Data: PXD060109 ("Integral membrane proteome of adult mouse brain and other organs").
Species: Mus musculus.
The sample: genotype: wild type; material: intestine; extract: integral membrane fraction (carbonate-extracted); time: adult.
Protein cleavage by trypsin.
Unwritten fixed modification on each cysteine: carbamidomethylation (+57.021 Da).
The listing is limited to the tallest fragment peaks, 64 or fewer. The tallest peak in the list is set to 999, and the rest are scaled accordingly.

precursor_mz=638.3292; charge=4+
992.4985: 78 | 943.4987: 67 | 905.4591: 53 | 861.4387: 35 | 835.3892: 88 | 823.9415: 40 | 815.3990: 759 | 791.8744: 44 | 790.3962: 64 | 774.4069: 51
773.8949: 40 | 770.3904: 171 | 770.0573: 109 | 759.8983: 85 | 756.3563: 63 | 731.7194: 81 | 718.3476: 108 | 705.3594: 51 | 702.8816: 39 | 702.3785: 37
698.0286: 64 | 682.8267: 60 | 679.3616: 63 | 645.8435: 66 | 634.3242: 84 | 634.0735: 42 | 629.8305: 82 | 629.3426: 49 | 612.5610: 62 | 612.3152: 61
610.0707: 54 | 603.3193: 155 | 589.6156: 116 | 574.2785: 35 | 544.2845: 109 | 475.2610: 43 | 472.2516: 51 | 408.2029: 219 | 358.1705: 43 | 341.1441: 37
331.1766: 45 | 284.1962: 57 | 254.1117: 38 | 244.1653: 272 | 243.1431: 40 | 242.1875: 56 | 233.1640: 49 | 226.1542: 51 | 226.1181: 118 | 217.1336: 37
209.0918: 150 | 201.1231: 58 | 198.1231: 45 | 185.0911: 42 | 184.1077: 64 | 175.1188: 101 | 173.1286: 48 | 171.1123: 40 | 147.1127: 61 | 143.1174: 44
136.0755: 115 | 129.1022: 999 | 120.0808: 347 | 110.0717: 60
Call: NKDTGPSGFKDLFSLKPDQSNVR
Match confidence: 0.99
Next best: none close
Precursor mass error: +0.1 ppm
Explained intensity: 49%
Bonds covered: 13 of 22
Order not shown by the fragments: N1-K2, G5-F9, F13-L15, S20-V22
Fragment ions:
y7 815.3990
imm F 120.0808
y7^2 408.2029
y21^3 iso1 770.3904
y5 603.3193
b2-17 226.1181
y21^3 770.0573
y6 718.3476
y1 175.1188
y13^2 759.8983
precursor-17^4 iso1 634.3242
y20^3 731.7194
y8 943.4987
y11^2 645.8435
y19^3 698.0286
int. SL 201.1231
int. LK 242.1875
y8^2 472.2516
int. KP 226.1542
int. SL-28 173.1286
b3 358.1705
y4 475.2610
int. PS 185.0911
precursor-17^4 634.0735
y14^2 823.9415
b2 243.1431
y12^2 iso1 702.8816
y12^2 702.3785
b3-17 341.1441
b11^2 574.2785